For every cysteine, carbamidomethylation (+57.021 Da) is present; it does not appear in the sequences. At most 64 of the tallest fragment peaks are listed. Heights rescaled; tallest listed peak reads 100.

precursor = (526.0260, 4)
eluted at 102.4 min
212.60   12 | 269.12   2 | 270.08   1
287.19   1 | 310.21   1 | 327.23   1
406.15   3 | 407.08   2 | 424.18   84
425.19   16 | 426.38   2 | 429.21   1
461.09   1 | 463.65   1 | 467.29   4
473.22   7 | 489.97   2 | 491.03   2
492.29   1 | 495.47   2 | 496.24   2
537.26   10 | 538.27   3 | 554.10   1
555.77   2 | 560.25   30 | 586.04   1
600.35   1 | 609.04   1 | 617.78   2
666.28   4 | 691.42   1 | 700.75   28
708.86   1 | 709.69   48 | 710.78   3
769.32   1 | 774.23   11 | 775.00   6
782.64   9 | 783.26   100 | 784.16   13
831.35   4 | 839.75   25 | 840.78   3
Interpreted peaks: 424.18 is y4+, 212.60 is y4++, 537.26 is y5+, 269.12 is y5++, 709.69 is b12++, 783.26 is b13++, 839.75 is b14++, 560.25 is b14+++, 406.15 is y4-H2O+, 700.75 is b12-H2O++ or b12-NH3++, 425.19 is y4+ 13C, 538.27 is y5+ 13C
Best match: DDFKTRLNILNSFLPGNH
Confidence: strong
Formula: C94H145N27O28
Monoisotopic mass: 2100.0752 Da
Share of listed intensity explained: 79%
Protein match: Protein disulfide-isomerase C17H9.14c (SPAC17H9.14c, O13811)
Position in protein: 342-359
Organism: Schizosaccharomyces pombe
Observed mass: 2100.075 Da

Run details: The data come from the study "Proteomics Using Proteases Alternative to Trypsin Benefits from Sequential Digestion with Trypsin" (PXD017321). The sample material stems from Schizosaccharomyces pombe OY26. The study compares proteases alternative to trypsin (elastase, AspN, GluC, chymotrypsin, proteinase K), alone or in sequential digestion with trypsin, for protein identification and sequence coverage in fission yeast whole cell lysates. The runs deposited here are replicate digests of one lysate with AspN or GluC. Sample conditions: strain: oy26; material: whole cell lysate; extract: in-gel digest with AspN. Protease used: Asp-N. Instrument = LTQ Orbitrap Elite; fragmentation = CID. Low-resolution MS/MS; allow 0.5 m/z on fragment masses.